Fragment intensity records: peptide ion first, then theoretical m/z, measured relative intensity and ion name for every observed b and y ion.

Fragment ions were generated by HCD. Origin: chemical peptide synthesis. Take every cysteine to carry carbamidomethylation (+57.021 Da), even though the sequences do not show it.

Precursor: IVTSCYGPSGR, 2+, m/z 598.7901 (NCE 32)
<p m="984.42" h="100"/> [y9]
<p m="883.37" h="32"/> [y8]
<p m="473.25" h="30"/> [y5]
<p m="213.16" h="29"/> [b2]
<p m="636.31" h="25"/> [y6]
<p m="796.34" h="21"/> [y7]
<p m="416.23" h="10"/> [y4]
<p m="1083.49" h="9"/> [y10]
<p m="398.67" h="6"/> [y7^2]
<p m="314.21" h="5"/> [b3]
<p m="175.12" h="3"/> [y1]
<p m="232.14" h="2"/> [y2]
<p m="442.19" h="2"/> [y8^2]
<p m="492.71" h="2"/> [y9^2]
<p m="542.25" h="1"/> [y10^2]

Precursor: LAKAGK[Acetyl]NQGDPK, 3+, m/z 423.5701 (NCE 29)
<p m="244.17" h="100"/> [y2]
<p m="147.11" h="9"/> [y1]
<p m="578.31" h="9"/> [y11^2]
<p m="185.13" h="8"/> [b2]
<p m="416.21" h="5"/> [y4]
<p m="542.79" h="5"/> [y10^2]
<p m="611.39" h="4"/> [b6]
<p m="384.26" h="3"/> [b4]
<p m="658.32" h="3"/> [y6]
<p m="956.48" h="3"/> [y9]
<p m="363.22" h="2"/> [b7^2]
<p m="544.27" h="2"/> [y5]
<p m="725.43" h="2"/> [b7]
<p m="885.44" h="2"/> [y8]
<p m="313.22" h="1"/> [b3]
<p m="441.28" h="1"/> [b5]

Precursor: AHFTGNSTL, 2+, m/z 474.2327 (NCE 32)
<p m="209.10" h="100"/> [b2]
<p m="132.10" h="74"/> [y1]
<p m="356.17" h="63"/> [b3]
<p m="628.28" h="47"/> [b6]
<p m="715.32" h="28"/> [b7]
<p m="233.15" h="24"/> [y2]
<p m="457.22" h="23"/> [b4]
<p m="514.24" h="21"/> [b5]
<p m="816.36" h="8"/> [b8]
<p m="314.65" h="3"/> [b6^2]